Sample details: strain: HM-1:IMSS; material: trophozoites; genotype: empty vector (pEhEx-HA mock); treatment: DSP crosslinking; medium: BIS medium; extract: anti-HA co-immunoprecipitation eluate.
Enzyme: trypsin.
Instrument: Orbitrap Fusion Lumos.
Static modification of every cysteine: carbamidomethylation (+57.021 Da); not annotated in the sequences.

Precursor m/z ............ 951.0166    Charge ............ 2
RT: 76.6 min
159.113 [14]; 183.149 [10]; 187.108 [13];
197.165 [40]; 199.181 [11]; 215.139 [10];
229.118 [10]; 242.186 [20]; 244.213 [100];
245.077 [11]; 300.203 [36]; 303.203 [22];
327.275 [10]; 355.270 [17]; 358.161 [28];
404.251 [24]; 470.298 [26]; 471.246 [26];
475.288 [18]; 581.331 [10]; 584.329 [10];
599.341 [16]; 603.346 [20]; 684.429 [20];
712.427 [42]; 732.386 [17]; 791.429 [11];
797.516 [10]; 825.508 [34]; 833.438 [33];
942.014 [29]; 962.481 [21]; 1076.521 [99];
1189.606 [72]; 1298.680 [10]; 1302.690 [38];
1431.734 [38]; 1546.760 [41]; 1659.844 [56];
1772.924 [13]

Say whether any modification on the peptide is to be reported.
Nope.

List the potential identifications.
1. KILDELINETEQATGVK | 0.99

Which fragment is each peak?
229.118 [internal LD], 242.186 [b2], 245.077 [internal DE], 303.203 [y3], 327.275 [a3], 355.270 [b3], 358.161 [internal LDE], 404.251 [y4], 470.298 [b4], 471.246 [internal ILDE], 475.288 [y5], 581.331 [b5-H2O], 599.341 [b5], 603.346 [y6], 684.429 [a6], 712.427 [b6], 732.386 [y7], 797.516 [a7], 825.508 [b7], 833.438 [y8], 942.014 [parent-H2O++], 962.481 [y9], 1076.521 [y10], 1189.606 [y11], 1298.680 [b11], 1302.690 [y12], 1431.734 [y13], 1546.760 [y14], 1659.844 [y15], 1772.924 [y16]

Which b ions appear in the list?
b2, b3, b4, b5, b6, b7 and b11.

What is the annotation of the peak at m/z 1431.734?
m/z 1431.734, ion y13, the last 13 residues (ELINETEQATGVK), charge 1+.

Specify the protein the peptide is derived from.
Ras GTPase activating protein, putative (EHI_035800, C4LY07), residues 280 to 296.